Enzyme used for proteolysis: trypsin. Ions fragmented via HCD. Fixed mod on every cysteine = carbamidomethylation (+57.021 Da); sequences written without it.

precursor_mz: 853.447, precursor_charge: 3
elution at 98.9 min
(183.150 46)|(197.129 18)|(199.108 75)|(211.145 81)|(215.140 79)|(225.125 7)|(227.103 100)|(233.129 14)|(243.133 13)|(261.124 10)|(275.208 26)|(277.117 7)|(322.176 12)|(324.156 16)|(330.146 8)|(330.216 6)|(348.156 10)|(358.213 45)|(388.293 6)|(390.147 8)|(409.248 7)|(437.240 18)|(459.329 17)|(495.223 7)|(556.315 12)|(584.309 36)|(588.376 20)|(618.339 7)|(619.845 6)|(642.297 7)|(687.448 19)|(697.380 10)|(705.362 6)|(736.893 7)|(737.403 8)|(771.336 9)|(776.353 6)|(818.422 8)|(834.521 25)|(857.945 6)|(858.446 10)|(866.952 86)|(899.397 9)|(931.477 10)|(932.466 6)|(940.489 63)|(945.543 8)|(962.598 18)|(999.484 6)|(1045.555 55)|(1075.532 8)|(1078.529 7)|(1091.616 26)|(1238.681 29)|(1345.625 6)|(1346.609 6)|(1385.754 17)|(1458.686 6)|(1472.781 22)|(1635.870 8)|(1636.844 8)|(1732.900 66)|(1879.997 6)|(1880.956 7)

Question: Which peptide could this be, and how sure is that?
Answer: ELPEPLFPYSFFEQFVEAIKK
Confidence: 0.99
Alternatives: -

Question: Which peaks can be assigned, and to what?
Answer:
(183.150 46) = int(LP-CO)|(197.129 18) = none|(199.108 75) = int(PE-CO)|(211.145 81) = int(LP)|(215.140 79) = a2+|(225.125 7) = b2-H2O+|(227.103 100) = int(PE)|(233.129 14) = int(PY-CO)|(243.133 13) = b2+|(261.124 10) = int(PY)|(275.208 26) = y2+|(277.117 7) = int(FE)|(322.176 12) = b3-H2O+|(324.156 16) = int(PEP)|(330.146 8) = int(PYS-H2O)|(330.216 6) = none|(348.156 10) = int(PYS)|(358.213 45) = int(PLF)|(388.293 6) = y3+|(390.147 8) = none|(409.248 7) = y7-NH3++|(437.240 18) = int(LPEP)|(459.329 17) = y4+|(495.223 7) = int(FPYS)|(556.315 12) = none|(584.309 36) = int(PEPLF)|(588.376 20) = y5+|(618.339 7) = none|(619.845 6) = y10++|(642.297 7) = int(PYSFF)|(687.448 19) = y6+|(697.380 10) = none|(705.362 6) = int(PLFPYS)|(736.893 7) = y12++|(737.403 8) = none|(771.336 9) = int(PYSFFE)|(776.353 6) = none|(818.422 8) = y13++|(834.521 25) = y7+|(857.945 6) = y14-H2O++|(858.446 10) = y14-NH3++|(866.952 86) = y14++|(899.397 9) = none|(931.477 10) = y15-H2O++|(932.466 6) = none|(940.489 63) = y15++|(945.543 8) = y8-NH3+|(962.598 18) = none|(999.484 6) = none|(1045.555 55) = y17++|(1075.532 8) = none|(1078.529 7) = none|(1091.616 26) = y9+|(1238.681 29) = y10+|(1345.625 6) = none|(1346.609 6) = none|(1385.754 17) = y11+|(1458.686 6) = none|(1472.781 22) = y12+|(1635.870 8) = y13+|(1636.844 8) = none|(1732.900 66) = y14+|(1879.997 6) = none|(1880.956 7) = none